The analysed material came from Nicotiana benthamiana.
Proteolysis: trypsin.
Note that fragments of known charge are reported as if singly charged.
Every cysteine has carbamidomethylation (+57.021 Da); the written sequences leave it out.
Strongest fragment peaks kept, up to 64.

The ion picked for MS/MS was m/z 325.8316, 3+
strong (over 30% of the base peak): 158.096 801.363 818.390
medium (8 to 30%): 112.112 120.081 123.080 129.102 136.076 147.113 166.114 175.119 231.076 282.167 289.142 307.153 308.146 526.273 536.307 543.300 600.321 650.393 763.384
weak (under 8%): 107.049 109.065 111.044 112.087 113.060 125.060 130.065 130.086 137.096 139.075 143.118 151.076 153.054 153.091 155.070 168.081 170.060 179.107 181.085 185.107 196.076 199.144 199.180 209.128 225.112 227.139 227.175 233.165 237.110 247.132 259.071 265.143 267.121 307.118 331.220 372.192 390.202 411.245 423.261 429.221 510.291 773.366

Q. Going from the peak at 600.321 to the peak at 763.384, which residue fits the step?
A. The interval measures 163.063 and matches tyrosine (Y), residue mass 163.063.

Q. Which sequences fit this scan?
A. (+26.02)-WYGPDRR (good)

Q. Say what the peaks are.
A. 175.12 y1; 331.22 y2; 166.11 y2++; 543.30 y4; 600.32 y5; 763.38 y6; 801.36 b6; 429.22 y3-NH3; 526.27 y4-NH3; 185.11 a1; 112.09 immonium R-NH3; 136.08 immonium Y